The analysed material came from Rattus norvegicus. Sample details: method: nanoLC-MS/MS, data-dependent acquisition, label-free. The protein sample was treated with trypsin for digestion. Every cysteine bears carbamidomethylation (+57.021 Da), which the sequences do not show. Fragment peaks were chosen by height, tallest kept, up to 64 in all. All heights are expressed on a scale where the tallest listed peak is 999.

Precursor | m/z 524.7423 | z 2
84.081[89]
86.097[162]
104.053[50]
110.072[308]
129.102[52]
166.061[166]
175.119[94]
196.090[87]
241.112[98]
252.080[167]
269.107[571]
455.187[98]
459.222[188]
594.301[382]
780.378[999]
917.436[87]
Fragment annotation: {"y5": 780.378, "b2": 269.107, "y4": 594.301, "Imm-H": 110.072, "y6^2": 459.222, "a2": 241.112, "b3": 455.187, "y1": 175.119, "y6": 917.436, "Imm-M": 104.053}
Hits:
1) MHWYQQR, 0.98
Mods: none | Calculated mass: 1047.4709 Da | Error: -0.8 ppm | Share of listed intensity explained: 80% | Precursor neutral mass: 1047.470 Da | Order not fixed by the main ion series: Y4-Q6